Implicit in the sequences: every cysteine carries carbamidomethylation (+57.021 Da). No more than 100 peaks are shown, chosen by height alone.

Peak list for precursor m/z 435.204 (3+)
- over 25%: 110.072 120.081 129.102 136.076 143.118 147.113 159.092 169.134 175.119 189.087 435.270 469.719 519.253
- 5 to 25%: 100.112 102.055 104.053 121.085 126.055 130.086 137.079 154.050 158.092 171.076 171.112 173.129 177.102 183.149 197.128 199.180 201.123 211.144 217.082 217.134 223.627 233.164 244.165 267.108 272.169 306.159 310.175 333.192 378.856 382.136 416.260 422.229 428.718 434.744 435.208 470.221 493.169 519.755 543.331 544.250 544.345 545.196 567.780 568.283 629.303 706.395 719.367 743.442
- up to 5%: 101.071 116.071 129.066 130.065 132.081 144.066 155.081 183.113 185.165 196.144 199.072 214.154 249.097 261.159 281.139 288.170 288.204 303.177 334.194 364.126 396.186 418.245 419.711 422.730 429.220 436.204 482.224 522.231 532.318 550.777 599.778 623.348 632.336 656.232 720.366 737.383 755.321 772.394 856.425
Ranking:
#1 SEDEHYPLWK - 0.99
Modified residues: none | Elemental formula: C60H82N14O19 | Calculated mass: 1302.5881 Da | Share of listed intensity explained: 33% | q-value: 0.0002 | Organism: Homo sapiens | Measured neutral mass: 1302.590 Da
Annotated peaks:
* 147.113 = y1+
* 333.192 = y2+
* 543.331 = y4+
* 272.169 = y4++
* 706.395 = y5+
* 422.229 = y6++
* 217.082 = b2+
* 129.102 = y1-H2O+
* 130.086 = y1-NH3+
* 599.778 = y9-H2O++
* 199.072 = b2-H2O+
* 189.087 = a2+
* 364.126 = internal DEH-H2O
* 382.136 = internal DEH
* 545.196 = internal DEHY
* 102.055 = immonium E
* 110.072 = immonium H
* 136.076 = immonium Y
* 159.092 = immonium W
* 137.079 = immonium Y iso1
* 334.194 = y2+ iso1
* 422.730 = y6++ iso1

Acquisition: Species of origin: Homo sapiens. The sample: material: brain tissue; clinical group: idiopathic Parkinson's disease. Proteins were subjected to digestion with trypsin. Instrument and fragmentation method: Q Exactive HF, HCD.